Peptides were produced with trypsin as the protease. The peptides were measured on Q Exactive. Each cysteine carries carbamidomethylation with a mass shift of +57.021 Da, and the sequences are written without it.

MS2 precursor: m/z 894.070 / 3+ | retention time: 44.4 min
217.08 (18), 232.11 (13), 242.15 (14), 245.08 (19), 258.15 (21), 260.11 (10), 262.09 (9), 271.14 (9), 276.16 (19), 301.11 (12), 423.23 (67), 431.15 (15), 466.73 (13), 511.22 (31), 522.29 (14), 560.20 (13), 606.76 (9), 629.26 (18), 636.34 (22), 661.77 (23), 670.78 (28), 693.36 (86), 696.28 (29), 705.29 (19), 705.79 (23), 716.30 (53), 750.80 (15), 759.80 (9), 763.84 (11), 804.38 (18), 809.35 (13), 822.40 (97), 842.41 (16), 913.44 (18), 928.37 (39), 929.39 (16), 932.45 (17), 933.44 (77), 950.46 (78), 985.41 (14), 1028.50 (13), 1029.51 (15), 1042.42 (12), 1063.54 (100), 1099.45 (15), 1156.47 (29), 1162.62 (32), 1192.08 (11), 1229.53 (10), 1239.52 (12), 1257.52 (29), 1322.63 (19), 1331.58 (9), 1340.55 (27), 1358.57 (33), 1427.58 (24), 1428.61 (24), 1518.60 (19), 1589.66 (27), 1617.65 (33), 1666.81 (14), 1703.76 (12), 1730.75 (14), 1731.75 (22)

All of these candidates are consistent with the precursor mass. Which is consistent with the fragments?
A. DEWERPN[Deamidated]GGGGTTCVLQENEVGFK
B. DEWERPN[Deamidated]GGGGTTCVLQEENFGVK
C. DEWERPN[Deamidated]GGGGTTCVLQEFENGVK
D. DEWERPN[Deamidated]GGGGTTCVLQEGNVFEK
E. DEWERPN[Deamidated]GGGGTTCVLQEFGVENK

DEWERPN[Deamidated]GGGGTTCVLQEGNVFEK, choice D. How many b and y ions match? 23 for A, 23 for B, 23 for C, 27 for D and 23 for E.

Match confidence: confident
Ions assigned: y2 = 276.16 | y3 = 423.23 | y4 = 522.29 | y5 = 636.34 | y6 = 693.36 | y7 = 822.40 | y8 = 950.46 | y9 = 1063.54 | y10 = 1162.62 | y11 = 1322.63 | b2 = 245.08 | b3 = 431.15 | b4 = 560.20 | b5 = 716.30 | b7 = 928.37 | b8 = 985.41 | b9 = 1042.42 | b10 = 1099.45 | b11 = 1156.47 | b12 = 1257.52 | b12^2 = 629.26 | b13 = 1358.57 | b14 = 1518.60 | b14^2 = 759.80 | b15 = 1617.65 | b15^2 = 809.35 | b16 = 1730.75 | y2-H2O = 258.15 | y7-H2O = 804.38 | y8-H2O = 932.45 | y8-NH3 = 933.44 | y8-H2O^2 = 466.73 | b12-H2O = 1239.52 | b13-H2O = 1340.55 | b13-H2O^2 = 670.78 | b14-H2O^2 = 750.80 | a2 = 217.08 | a12 = 1229.53 | a15 = 1589.66 | int. CV-CO = 232.11 | int. LQ = 242.15 | int. CV = 260.11 | int. TC = 262.09 | int. GNV = 271.14 | int. EGN = 301.11 | b16 M+1 = 1731.75